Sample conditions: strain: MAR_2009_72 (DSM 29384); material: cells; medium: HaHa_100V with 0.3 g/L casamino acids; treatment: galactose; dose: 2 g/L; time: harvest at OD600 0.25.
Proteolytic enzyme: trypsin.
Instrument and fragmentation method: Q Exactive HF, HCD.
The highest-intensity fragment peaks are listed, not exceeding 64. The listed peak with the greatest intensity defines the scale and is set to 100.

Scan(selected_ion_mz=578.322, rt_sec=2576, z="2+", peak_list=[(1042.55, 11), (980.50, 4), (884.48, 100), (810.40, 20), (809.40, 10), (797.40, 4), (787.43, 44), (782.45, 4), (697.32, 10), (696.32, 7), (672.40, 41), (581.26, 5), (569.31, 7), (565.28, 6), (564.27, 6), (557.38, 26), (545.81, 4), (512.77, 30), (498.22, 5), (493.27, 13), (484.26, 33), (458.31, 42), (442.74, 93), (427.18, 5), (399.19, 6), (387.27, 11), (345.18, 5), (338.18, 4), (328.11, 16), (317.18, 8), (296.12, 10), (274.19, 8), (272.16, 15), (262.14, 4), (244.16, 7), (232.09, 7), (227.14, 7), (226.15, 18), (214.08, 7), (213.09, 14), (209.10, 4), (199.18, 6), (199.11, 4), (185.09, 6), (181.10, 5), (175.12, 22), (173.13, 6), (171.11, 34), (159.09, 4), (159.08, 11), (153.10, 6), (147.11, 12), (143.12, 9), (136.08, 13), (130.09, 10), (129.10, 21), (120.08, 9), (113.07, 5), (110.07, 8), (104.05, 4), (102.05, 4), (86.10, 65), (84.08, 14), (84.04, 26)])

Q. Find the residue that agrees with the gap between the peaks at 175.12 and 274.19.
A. Observed difference: 99.07. Matching residue: valine (V). Residue mass: 99.07.

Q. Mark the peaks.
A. 175.12 y1, 274.19 y2, 387.27 y3, 458.31 y4, 557.38 y5, 672.40 y6, 787.43 y7, 884.48 y8, 442.74 y8^2+, 493.27 y9^2+, 1042.55 y10, 171.11 b2, 272.16 b3, 484.26 y9-H2O^2+, 512.77 y10-H2O^2+, 153.10 b2-H2O, 581.26 b6-H2O, 143.12 a2, 244.16 a3, 569.31 parent-H2O^2+, 159.08 internal-GT, 181.10 internal-TP-H2O, 185.09 internal-PD-CO, 199.11 internal-TP, 213.09 internal-PD, 328.11 internal-PDD, 427.18 internal-PDDV, 498.22 internal-PDDVA, 86.10 imm. L/I

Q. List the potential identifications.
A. LGTPDDVAIVR (very strong, 99%)

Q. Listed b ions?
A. b2 and b3.

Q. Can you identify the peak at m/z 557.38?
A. That peak, m/z 557.38, is y5: the last 5 residues (VAIVR), charge 1+.

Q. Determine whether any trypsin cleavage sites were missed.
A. No missed cleavages.